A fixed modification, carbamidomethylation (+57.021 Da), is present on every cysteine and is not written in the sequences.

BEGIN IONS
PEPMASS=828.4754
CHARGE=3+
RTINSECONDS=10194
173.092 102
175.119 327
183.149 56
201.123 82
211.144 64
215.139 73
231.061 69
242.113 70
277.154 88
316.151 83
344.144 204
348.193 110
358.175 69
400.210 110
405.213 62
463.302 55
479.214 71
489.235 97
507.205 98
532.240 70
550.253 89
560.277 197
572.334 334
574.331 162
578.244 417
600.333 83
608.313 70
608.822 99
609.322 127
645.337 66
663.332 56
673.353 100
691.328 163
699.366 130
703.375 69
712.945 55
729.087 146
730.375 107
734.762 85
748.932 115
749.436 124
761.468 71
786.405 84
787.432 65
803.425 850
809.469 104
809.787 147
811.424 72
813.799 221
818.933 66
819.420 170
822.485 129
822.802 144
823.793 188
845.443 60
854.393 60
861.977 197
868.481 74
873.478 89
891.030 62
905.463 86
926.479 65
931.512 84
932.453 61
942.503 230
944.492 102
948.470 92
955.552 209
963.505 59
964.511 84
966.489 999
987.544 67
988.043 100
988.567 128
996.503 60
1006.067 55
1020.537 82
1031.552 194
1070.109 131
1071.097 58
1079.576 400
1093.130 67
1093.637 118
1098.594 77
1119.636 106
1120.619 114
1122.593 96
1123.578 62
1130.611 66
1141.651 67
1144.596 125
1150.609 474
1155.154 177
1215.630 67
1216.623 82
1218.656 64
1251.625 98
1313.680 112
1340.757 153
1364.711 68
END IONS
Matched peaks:
  175.119 y1 +R
  574.331 y5
  703.375 y6 +E
  873.478 y8 +GL
  1031.552 y10 +GT
  1130.611 y11 +V
  1340.757 y13 +PL
  748.932 y14²⁺ +R
  861.977 y16²⁺ +PE
  734.762 y20³⁺
  761.468 b7
  572.334 b10²⁺ +PER
  891.030 b17²⁺
  955.552 b18²⁺ +E
  1006.067 b19²⁺ +T
  1070.109 b20²⁺ +Q
  1119.636 b21²⁺ +V
  1155.154 b22²⁺ +A
  931.512 y17-NH3²⁺
  988.043 y18-NH3²⁺
  1093.130 y20-NH3²⁺
  822.485 prec-H2O³⁺
  822.802 prec-NH3³⁺
  749.436 y14²⁺ isotope
  1093.637 y20-NH3²⁺ isotope
ID: [Gln->pyro-Glu]-QAVPLLRPERPLVGTGLETQVAR
P(correct): 99%
Molecular formula: C110H187N33O32
Theoretical neutral mass: 2482.4020 Da
Error: +1.0 ppm
Backbone bonds with an ion: 13 of 22
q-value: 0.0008
Neutral mass: 2482.404 Da

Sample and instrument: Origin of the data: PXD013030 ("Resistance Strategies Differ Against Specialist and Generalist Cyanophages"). The sample: organism: Synechococcus; treatment: cyanophage infection. Protein digestion was performed with trypsin. Data were collected with HCD fragmentation on Q Exactive.